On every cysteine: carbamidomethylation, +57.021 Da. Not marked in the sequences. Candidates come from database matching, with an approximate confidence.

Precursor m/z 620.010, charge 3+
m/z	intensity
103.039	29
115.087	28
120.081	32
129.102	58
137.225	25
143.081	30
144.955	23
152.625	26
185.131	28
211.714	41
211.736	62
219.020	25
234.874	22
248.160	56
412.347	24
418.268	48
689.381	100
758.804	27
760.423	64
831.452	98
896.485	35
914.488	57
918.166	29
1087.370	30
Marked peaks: int(AA-CO) = 115.087, y1-H2O = 129.102, int(AA) = 143.081, y2 = 248.160, y4 = 418.268, y7 = 689.381, y8 = 760.423, y9 = 831.452, b8-H2O = 896.485, b8 = 914.488
ID: [+42.0106]-TKTELIDAIAAGVDGLTK
Chance of being right: 0.85
Mods: acetylation on the N-terminus | Chemical formula: C81H140N20O29 | Matched intensity: 58% | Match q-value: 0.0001 | Protein: DNA-binding protein HU family (hupB2, Q0K5I0) | Protein positions: 2-19 | Organism: Cupriavidus necator | Neutral mass: 1857.008 Da | Stretches of unproven order: T1-A8, G12-D14, G15-L16, T17-K18

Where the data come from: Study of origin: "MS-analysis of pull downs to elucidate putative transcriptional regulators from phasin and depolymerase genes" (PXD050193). Biological source: Cupriavidus necator H16. The sample: strain: Re2058/pCB113 (derived from H16); material: promoter pull-down eluate from crude protein extract; medium: mineral salts medium with canola oil and urea; treatment: promoter DNA pull-down. Enzyme: trypsin. Run on Q Exactive HF. Processing: isotope clusters collapsed and converted to charge 1; other peaks left as measured.